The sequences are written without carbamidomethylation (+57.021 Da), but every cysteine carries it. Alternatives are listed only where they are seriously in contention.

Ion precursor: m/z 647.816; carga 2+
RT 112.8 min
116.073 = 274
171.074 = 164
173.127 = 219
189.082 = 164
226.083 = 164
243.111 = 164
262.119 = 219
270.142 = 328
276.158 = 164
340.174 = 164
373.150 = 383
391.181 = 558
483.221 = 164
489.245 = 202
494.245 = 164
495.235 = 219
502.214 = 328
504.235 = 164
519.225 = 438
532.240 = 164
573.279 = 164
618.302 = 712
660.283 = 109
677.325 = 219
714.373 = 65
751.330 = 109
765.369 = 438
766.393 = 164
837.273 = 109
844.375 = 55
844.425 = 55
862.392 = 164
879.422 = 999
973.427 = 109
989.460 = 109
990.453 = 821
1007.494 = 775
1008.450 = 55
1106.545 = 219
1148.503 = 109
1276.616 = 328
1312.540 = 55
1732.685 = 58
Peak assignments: y2 +EK = 276.158 | y3 +D = 391.181 | y5 +VQ = 618.302 | y6 +F = 765.369 | y7 +N = 879.422 | y8 +Q = 1007.494 | y8++ = 504.235 | y9 +V = 1106.545 | b6 = 677.325 | b10 = 1148.503 | y4-NH3 = 502.214 | y7-NH3 = 862.392 | y8-H2O = 989.460 | y8-NH3 = 990.453 | y8-H2O++ = 495.235 | b2-H2O = 171.074 | b3-H2O = 270.142 | int(NF) = 262.119 | int(VQNF) = 489.245
Putative peptide: STVQNFVQDEK
Match confidence: 99%
Molecular formula: C55H87N15O21 | Share of listed intensity explained: 64% | Bond coverage: 8 of 10 | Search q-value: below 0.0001 | Precursor neutral mass: 1293.617 Da | Order not fixed by the main ion series: S1-T2, V7-Q8

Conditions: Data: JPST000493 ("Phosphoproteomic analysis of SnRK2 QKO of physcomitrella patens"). Sample details: organism: Physcomitrella patens. enzyme=trypsin. Which instrument? TripleTOF 5600.